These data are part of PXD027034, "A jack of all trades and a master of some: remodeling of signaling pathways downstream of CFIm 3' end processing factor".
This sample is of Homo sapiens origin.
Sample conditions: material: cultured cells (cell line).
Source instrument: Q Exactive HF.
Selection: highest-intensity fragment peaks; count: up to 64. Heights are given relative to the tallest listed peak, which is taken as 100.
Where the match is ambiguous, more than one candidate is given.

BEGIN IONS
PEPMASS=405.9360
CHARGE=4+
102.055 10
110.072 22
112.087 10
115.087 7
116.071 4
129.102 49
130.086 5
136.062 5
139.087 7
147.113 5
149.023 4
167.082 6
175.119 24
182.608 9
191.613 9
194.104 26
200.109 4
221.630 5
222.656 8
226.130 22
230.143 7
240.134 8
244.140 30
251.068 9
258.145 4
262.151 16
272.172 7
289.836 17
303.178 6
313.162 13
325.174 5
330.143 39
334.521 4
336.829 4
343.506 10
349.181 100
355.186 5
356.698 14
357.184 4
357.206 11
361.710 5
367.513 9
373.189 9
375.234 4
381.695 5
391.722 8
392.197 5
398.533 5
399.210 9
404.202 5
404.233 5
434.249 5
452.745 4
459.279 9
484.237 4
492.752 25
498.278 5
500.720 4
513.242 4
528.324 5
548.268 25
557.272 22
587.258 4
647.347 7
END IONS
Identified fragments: -
Suggested sequence: no peptide assigned
Measured neutral mass: 1619.715 Da